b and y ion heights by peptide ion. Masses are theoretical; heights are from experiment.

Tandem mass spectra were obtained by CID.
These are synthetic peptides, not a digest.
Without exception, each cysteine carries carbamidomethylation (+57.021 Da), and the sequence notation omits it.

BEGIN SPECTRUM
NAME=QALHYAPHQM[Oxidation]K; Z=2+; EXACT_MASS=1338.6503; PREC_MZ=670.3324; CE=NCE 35
(294.148 14) <y2>
(307.158 1) <b5(2+)>
(313.187 8) <b3>
(391.203 2) <b7(2+)>
(422.207 8) <y3>
(445.713 5) <y7(2+)>
(450.246 14) <b4>
(459.733 1) <b8(2+)>
(514.243 38) <y8(2+)>
(523.762 4) <b9(2+)>
(559.266 6) <y4>
(570.785 22) <y9(2+)>
(597.280 78) <b10(2+)>
(606.303 51) <y10(2+)>
(613.309 26) <b5>
(656.318 100) <y5>
(684.346 38) <b6>
(727.356 51) <y6>
(781.399 2) <b7>
(890.419 50) <y7>
(918.458 9) <b8>
(1027.478 25) <y8>
(1046.517 9) <b9>
(1140.562 6) <y9>
(1193.552 2) <b10>
(1211.599 2) <y10>
END SPECTRUM

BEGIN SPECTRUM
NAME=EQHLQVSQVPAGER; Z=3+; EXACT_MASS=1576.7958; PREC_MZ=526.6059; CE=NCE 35
(175.119 11) <y1>
(181.095 1) <y3(2+)>
(198.087 2) <b3(2+)>
(254.629 1) <b4(2+)>
(258.108 3) <b2>
(265.140 97) <y5(2+)>
(304.162 1) <y2>
(314.674 11) <y6(2+)>
(318.659 1) <b5(2+)>
(361.183 14) <y3>
(368.193 4) <b6(2+)>
(378.704 6) <y7(2+)>
(395.167 3) <b3>
(411.709 12) <b7(2+)>
(422.220 19) <y8(2+)>
(432.220 20) <y4>
(471.754 5) <y9(2+)>
(475.738 100) <b8(2+)>
(508.251 17) <b4>
(529.273 3) <y5>
(535.783 1) <y10(2+)>
(573.799 3) <b10(2+)>
(592.325 1) <y11(2+)>
(609.317 4) <b11(2+)>
(628.341 27) <y6>
(636.310 8) <b5>
(660.855 2) <y12(2+)>
(702.349 2) <b13(2+)>
(735.378 14) <b6>
(756.400 12) <y7>
(822.410 5) <b7>
(843.432 4) <y8>
(942.500 1) <y9>
(950.469 19) <b8>
(1049.537 31) <b9>
(1070.559 1) <y10>
END SPECTRUM

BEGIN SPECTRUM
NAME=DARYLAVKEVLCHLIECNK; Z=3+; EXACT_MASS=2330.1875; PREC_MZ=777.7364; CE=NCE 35
(261.156 11) <y2>
(310.164 4) <b5(2+)>
(332.160 9) <y5(2+)>
(343.172 8) <b3>
(395.216 3) <b7(2+)>
(421.186 26) <y3>
(457.232 23) <y7(2+)>
(459.264 6) <b8(2+)>
(523.785 22) <b9(2+)>
(537.247 13) <y8(2+)>
(550.229 31) <y4>
(573.319 23) <b10(2+)>
(593.789 10) <y9(2+)>
(619.320 41) <b5>
(643.323 34) <y10(2+)>
(663.313 95) <y5>
(690.357 44) <b6>
(707.844 31) <y11(2+)>
(709.877 18) <b12(2+)>
(778.406 1) <b13(2+)>
(789.425 77) <b7>
(821.426 22) <y13(2+)>
(856.945 32) <y14(2+)>
(891.490 100) <b15(2+)>
(913.456 63) <y7>
(913.487 63) <y15(2+)>
(917.520 27) <b8>
(956.011 44) <b16(2+)>
(995.018 22) <y16(2+)>
(1036.027 27) <b17(2+)>
(1046.563 20) <b9>
(1073.487 47) <y8>
(1093.048 60) <b18(2+)>
(1108.588 6) <y18(2+)>
(1145.631 12) <b10>
(1186.571 20) <y9>
(1258.715 10) <b11>
(1285.639 7) <y10>
(1414.682 3) <y11>
(1418.746 3) <b12>
(1542.777 1) <y12>
(1555.805 1) <b13>
(1641.845 1) <y13>
END SPECTRUM

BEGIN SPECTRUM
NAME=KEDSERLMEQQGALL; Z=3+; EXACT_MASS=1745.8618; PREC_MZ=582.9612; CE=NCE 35
(187.090 1) <b3(2+)>
(245.186 7) <y2>
(258.145 1) <b2>
(295.127 1) <b5(2+)>
(316.223 1) <y3>
(373.172 1) <b3>
(373.177 1) <b6(2+)>
(373.245 1) <y4>
(429.719 1) <b7(2+)>
(460.204 1) <b4>
(495.240 3) <b8(2+)>
(559.761 3) <b9(2+)>
(589.246 1) <b5>
(623.790 3) <b10(2+)>
(629.362 1) <y6>
(644.340 1) <y11(2+)>
(687.820 6) <b11(2+)>
(687.856 6) <y12(2+)>
(716.330 5) <b12(2+)>
(745.348 1) <b6>
(745.369 1) <y13(2+)>
(751.849 100) <b13(2+)>
(758.404 1) <y7>
(808.391 83) <b14(2+)>
(858.432 1) <b7>
(889.445 1) <y8>
(989.472 1) <b8>
(1002.529 1) <y9>
(1118.515 1) <b9>
(1158.630 1) <y10>
(1246.573 1) <b10>
(1374.632 1) <b11>
(1374.705 1) <y12>
(1489.732 1) <y13>
END SPECTRUM

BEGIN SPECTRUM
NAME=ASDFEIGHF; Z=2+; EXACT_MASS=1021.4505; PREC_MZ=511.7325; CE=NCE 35
(159.076 12) <b2>
(166.086 11) <y1>
(237.129 1) <y4(2+)>
(274.103 25) <b3>
(301.650 1) <y5(2+)>
(303.145 15) <y2>
(360.167 90) <y3>
(375.184 4) <y6(2+)>
(421.172 32) <b4>
(429.193 25) <b8(2+)>
(432.698 20) <y7(2+)>
(473.251 100) <y4>
(476.214 15) <y8(2+)>
(550.214 47) <b5>
(602.293 91) <y5>
(663.298 50) <b6>
(720.320 7) <b7>
(749.362 66) <y6>
(857.379 22) <b8>
(864.389 92) <y7>
(951.421 7) <y8>
END SPECTRUM

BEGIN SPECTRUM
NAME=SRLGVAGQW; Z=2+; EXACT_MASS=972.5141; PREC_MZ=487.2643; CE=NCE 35
(205.097 41) <y1>
(207.627 1) <b4(2+)>
(244.140 17) <b2>
(257.161 5) <b5(2+)>
(292.679 1) <b6(2+)>
(321.190 1) <b7(2+)>
(333.156 7) <y2>
(357.224 5) <b3>
(385.219 12) <b8(2+)>
(390.177 15) <y3>
(414.246 3) <b4>
(461.214 34) <y4>
(513.314 51) <b5>
(560.283 2) <y5>
(584.352 34) <b6>
(617.304 4) <y6>
(641.373 11) <b7>
(730.388 25) <y7>
(769.432 100) <b8>
END SPECTRUM

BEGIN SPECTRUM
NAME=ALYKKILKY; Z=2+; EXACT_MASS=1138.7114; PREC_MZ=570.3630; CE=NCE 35
(182.081 1) <y1>
(185.128 2) <b2>
(310.176 5) <y2>
(332.723 1) <y5(2+)>
(348.192 1) <b3>
(396.771 1) <y6(2+)>
(415.779 1) <b7(2+)>
(423.260 2) <y3>
(476.287 1) <b4>
(478.302 20) <y7(2+)>
(479.826 100) <b8(2+)>
(534.844 4) <y8(2+)>
(536.344 2) <y4>
(604.382 2) <b5>
(664.439 7) <y5>
(717.466 5) <b6>
(792.534 6) <y6>
(830.550 16) <b7>
(955.598 7) <y7>
(958.645 1) <b8>
(1068.682 1) <y8>
END SPECTRUM

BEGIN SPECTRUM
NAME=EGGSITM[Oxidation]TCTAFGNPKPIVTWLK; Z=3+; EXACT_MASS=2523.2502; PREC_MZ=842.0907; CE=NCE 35
(244.093 1) <b3>
(260.197 1) <y2>
(274.166 1) <y4(2+)>
(331.125 1) <b4>
(380.242 5) <y6(2+)>
(444.209 4) <b5>
(446.276 1) <y3>
(541.342 4) <y9(2+)>
(545.257 1) <b6>
(547.324 1) <y4>
(598.364 3) <y10(2+)>
(626.874 3) <y11(2+)>
(646.392 2) <y5>
(692.292 2) <b7>
(700.408 6) <y12(2+)>
(735.927 6) <y13(2+)>
(759.476 4) <y6>
(786.451 6) <y14(2+)>
(793.340 3) <b8>
(834.871 2) <b16(2+)>
(856.529 2) <y7>
(916.990 17) <y16(2+)>
(953.370 2) <b9>
(984.624 2) <y8>
(989.474 1) <b19(2+)>
(990.508 36) <y17(2+)>
(1039.998 2) <b20(2+)>
(1041.031 100) <y18(2+)>
(1054.418 1) <b10>
(1081.677 2) <y9>
(1125.455 3) <b11>
(1141.090 4) <y20(2+)>
(1169.600 1) <y21(2+)>
(1189.580 1) <b22(2+)>
(1195.720 1) <y10>
(1198.111 2) <y22(2+)>
(1252.741 1) <y11>
(1272.524 1) <b12>
(1329.545 1) <b13>
(1443.588 1) <b14>
(1470.847 1) <y13>
(1571.894 1) <y14>
(1832.973 1) <y16>
END SPECTRUM

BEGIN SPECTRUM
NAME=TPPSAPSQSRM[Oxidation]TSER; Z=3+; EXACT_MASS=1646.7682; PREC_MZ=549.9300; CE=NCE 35
(175.119 1) <y1>
(199.108 4) <b2>
(246.624 1) <y4(2+)>
(296.160 1) <b3>
(304.162 1) <y2>
(320.142 1) <y5(2+)>
(383.193 1) <b4>
(391.194 1) <y3>
(441.709 1) <y7(2+)>
(454.230 1) <b5>
(505.257 1) <b10(2+)>
(578.774 1) <b11(2+)>
(597.780 7) <y10(2+)>
(629.298 1) <b12(2+)>
(633.299 3) <y11(2+)>
(672.814 1) <b13(2+)>
(676.815 6) <y12(2+)>
(725.341 100) <y13(2+)>
(737.336 1) <b14(2+)>
(766.373 1) <b8>
(773.868 1) <y14(2+)>
(795.378 1) <y6>
(853.405 1) <b9>
(882.410 1) <y7>
(1194.553 1) <y10>
END SPECTRUM

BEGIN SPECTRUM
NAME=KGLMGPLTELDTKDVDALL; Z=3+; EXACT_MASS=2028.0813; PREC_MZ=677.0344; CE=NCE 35
(244.138 1) <b5(2+)>
(245.186 2) <y2>
(299.208 1) <b3>
(316.223 1) <y3>
(349.207 1) <b7(2+)>
(387.224 1) <y7(2+)>
(399.731 1) <b8(2+)>
(430.248 1) <b4>
(431.250 1) <y4>
(464.252 1) <b9(2+)>
(487.270 1) <b5>
(495.261 1) <y9(2+)>
(520.794 1) <b10(2+)>
(530.318 1) <y5>
(551.803 1) <y10(2+)>
(578.308 1) <b11(2+)>
(584.323 1) <b6>
(616.324 1) <y11(2+)>
(628.831 2) <b12(2+)>
(645.345 1) <y6>
(692.879 1) <b13(2+)>
(697.407 1) <b7>
(723.390 1) <y13(2+)>
(750.392 1) <b14(2+)>
(773.440 1) <y7>
(798.454 1) <b8>
(799.927 12) <b15(2+)>
(800.427 12) <y15(2+)>
(857.440 12) <b16(2+)>
(874.488 1) <y8>
(892.959 100) <b17(2+)>
(922.490 1) <y17(2+)>
(927.497 1) <b9>
(949.501 59) <b18(2+)>
(951.000 6) <y18(2+)>
(989.515 1) <y9>
(1040.581 1) <b10>
(1102.599 1) <y10>
(1155.608 1) <b11>
(1231.642 1) <y11>
(1256.656 1) <b12>
(1332.689 1) <y12>
(1384.750 1) <b13>
(1499.777 1) <b14>
(1599.848 1) <y15>
END SPECTRUM